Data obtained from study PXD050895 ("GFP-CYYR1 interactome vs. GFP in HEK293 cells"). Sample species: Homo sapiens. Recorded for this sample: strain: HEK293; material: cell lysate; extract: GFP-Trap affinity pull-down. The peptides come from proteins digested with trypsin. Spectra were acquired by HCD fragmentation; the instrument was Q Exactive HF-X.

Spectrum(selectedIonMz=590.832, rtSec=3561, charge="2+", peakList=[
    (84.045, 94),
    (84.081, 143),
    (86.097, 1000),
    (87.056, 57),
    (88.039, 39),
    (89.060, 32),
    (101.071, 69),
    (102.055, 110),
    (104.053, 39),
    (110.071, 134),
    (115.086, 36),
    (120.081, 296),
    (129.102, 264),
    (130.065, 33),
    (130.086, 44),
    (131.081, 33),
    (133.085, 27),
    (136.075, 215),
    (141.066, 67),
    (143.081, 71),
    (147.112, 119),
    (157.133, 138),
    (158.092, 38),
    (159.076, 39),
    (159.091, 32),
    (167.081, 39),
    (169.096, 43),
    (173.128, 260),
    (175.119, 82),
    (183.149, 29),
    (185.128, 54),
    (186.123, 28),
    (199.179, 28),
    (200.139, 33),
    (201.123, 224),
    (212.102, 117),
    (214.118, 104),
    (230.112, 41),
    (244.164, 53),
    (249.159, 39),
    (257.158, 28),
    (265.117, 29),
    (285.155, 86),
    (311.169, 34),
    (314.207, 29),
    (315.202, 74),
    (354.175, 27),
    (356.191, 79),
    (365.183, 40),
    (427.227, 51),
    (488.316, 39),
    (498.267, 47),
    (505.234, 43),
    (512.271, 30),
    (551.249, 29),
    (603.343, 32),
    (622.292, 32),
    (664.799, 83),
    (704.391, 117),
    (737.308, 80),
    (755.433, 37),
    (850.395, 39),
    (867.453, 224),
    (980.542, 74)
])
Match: SLIYTDTLVR, probability 99%
Intensity explained: 42%
Bond coverage: 6 of 9
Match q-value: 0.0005
Protein match: Isoform 2 of NHS-like protein 1 (NHSL1, Q5SYE7-2)
Observed mass: 1179.649 Da
Order not fixed by the main ion series: S1-L2, T7-V9
Matched peaks:
y1: 175.119
y4: 488.316
y5: 603.343
y6: 704.391
y7: 867.453
y8: 980.542
b2: 201.123
b3: 314.207
y1-NH3: 158.092
y2-NH3: 257.158
a2: 173.128
int. YT: 265.117
imm. L/I: 86.097
imm. D: 88.039
imm. Y: 136.075
Likely co-fragmented peptide: HGKELGGESNFGDALLDAGESMK (4+), giving y1 147.112, y3 365.183, y5 551.249, y7 737.308, y8 850.395